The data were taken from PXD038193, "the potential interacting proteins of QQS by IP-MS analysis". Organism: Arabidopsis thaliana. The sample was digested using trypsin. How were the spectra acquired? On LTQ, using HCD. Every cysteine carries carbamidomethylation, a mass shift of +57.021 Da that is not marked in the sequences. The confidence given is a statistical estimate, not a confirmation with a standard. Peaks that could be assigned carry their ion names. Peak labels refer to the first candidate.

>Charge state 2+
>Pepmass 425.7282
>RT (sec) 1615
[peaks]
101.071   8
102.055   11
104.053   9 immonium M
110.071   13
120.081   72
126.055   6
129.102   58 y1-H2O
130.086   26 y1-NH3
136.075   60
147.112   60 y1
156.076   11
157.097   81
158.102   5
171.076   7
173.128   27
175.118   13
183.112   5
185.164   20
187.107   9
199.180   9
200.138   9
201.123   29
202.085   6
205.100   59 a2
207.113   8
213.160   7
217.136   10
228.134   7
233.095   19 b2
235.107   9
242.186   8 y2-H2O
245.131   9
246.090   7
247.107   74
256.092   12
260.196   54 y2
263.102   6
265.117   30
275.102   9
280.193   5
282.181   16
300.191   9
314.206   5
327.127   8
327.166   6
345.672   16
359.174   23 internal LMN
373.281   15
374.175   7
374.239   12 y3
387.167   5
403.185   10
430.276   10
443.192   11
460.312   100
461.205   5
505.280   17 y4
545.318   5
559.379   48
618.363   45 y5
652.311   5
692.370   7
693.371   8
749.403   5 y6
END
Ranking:
* TMLMNLK - almost certain, 99%
Mods: none; Calculated monoisotopic mass: 849.4452 Da; Precursor neutral mass: 849.442 Da